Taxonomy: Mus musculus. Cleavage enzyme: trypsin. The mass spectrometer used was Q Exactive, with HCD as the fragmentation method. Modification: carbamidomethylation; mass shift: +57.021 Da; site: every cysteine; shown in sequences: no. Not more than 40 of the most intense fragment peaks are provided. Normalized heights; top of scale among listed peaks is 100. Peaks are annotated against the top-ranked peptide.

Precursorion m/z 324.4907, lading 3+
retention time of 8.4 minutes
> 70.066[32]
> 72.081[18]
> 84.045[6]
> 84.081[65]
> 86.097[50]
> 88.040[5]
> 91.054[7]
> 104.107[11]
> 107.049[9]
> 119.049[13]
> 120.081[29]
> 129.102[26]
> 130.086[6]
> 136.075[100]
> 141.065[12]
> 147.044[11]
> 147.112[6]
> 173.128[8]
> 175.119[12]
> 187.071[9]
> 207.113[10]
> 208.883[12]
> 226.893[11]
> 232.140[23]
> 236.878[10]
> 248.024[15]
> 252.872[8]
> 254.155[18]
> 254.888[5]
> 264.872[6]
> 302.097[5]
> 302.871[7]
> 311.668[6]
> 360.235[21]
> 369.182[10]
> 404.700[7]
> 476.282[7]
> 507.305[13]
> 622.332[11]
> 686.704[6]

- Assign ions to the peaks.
  - y_1, 175.119
- y_2, 232.140
- y_3, 360.235
- y_4, 507.305
- y_4²⁺, 254.155
- y_5, 622.332
- y_5²⁺, 311.668
- y_6²⁺, 369.182
- y_7²⁺, 404.700
- a_2, 207.113
- int. AD, 187.071
- int. ADD, 302.097
- immonium K-NH3, 84.081
- immonium D, 88.040
- immonium F, 120.081
- immonium Y, 136.075

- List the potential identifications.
  YADDFKGR (0.99)

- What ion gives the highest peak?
  mz=136.075; ion=immonium Y; description=the immonium ion of tyrosine

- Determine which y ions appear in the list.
  y1, y2, y3, y4, y5, y6 and y7.

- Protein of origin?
  Anti-CEA 79 single chain Fv (Q921A6), residues 60 to 67; number of other genes with the same peptide: 6.